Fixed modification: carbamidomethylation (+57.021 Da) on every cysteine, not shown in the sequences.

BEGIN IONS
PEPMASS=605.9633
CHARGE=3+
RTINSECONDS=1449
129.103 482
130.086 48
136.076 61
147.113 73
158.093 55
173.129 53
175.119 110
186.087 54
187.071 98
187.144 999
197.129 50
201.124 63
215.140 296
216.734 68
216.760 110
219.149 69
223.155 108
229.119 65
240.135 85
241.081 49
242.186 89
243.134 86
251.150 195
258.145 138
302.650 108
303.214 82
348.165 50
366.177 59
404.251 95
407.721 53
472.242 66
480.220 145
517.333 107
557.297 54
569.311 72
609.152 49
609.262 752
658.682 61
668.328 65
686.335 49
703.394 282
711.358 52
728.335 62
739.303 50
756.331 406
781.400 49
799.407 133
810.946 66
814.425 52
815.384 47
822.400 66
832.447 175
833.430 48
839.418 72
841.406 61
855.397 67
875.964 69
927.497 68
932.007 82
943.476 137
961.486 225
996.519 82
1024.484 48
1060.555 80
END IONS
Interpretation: HLDNEFVEEGELKEK
Posterior probability: 99%
Elemental formula: C79H122N20O29 | Calculated monoisotopic mass: 1814.8687 Da | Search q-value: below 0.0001 | Protein: PQ loop repeat containing protein 2 (EmuJ_000192600, A0A087W0Q5) | Taxon: Echinococcus multilocularis | Residues whose order the peaks leave open: H1-L2, G10-E11, K13-E14
Peak identities: 129.10: y1-H2O, 130.09: y1-NH3, 147.11: y1, 187.07: int(EG), 201.12: int(LD-CO), 215.14: int(EL-CO), 223.16: a2, 229.12: int(LD), 242.19: int(LK), 243.13: int(EL), 251.15: b2, 258.15: y2-H2O, 348.17: b3-H2O, 366.18: b3, 404.25: y3, 407.72: y7-H2O^2+, 472.24: y8-H2O^2+, 480.22: b4, 517.33: y4, 609.26: b5, 703.39: y6, 728.34: a6, 739.30: b6-NH3, 756.33: b6, 814.43: y7-H2O, 832.45: y7, 855.40: b7, 943.48: y8-H2O, 961.49: y8, 1060.56: y9

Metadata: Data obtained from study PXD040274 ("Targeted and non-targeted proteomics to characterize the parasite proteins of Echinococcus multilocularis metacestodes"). Taxon: Echinococcus multilocularis. Experimental condition: material: metacestode vesicle tissue; method: nanoLC C18, Q Exactive, data-dependent label-free. Enzymatic digestion was performed using trypsin. Precursor fragmentation: HCD.